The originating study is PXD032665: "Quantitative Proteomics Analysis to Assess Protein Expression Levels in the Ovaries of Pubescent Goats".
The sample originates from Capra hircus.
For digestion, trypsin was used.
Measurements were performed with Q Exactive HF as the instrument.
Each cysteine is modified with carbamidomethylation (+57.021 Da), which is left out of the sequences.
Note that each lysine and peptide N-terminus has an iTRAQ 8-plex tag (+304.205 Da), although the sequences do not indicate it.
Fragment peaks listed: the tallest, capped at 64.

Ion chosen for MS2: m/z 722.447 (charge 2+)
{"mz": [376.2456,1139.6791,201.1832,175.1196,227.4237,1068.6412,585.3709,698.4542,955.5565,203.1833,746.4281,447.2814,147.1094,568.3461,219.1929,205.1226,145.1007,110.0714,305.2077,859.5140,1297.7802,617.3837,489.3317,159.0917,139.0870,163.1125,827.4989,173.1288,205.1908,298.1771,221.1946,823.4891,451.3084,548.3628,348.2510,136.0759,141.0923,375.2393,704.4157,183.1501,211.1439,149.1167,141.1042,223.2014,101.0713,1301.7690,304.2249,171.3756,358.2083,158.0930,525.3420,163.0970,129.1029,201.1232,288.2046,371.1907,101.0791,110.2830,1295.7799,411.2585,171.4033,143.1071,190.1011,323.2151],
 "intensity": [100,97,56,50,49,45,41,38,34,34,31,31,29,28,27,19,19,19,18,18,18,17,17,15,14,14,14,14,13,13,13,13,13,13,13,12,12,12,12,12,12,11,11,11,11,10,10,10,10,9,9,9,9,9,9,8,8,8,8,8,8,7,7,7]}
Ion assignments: 175.12 [y1] | 288.20 [y2] | 375.24 [y3] | 585.37 [y5] | 698.45 [y6] | 827.50 [y7] | 955.56 [y8] | 1068.64 [y9] | 376.25 [b1] | 489.33 [b2] | 617.38 [b3] | 746.43 [b4] | 859.51 [b5] | 158.09 [y1-17] | 358.21 [y3-17] | 568.35 [y5-17] | 1139.68 [b8-17] | 348.25 [a1] | 173.13 [internal LS-28] | 183.15 [internal LP-28] | 201.12 [internal LS] | 211.14 [internal LP] | 298.18 [internal PLS] | 371.19 [internal LQE] | 411.26 [internal LPLS] | 101.07 [Imm-Q]
Top hit: ALQELPLSLR 0.99
Modified residues: only the fixed ones
Molecular formula: C58[13C]7H114N17[15N]O18
Calculated mass: 1442.8764 Da
Bonds covered: 8 of 9
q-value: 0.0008
Measured neutral mass: 1442.879 Da
Order taken from the database: P6-L7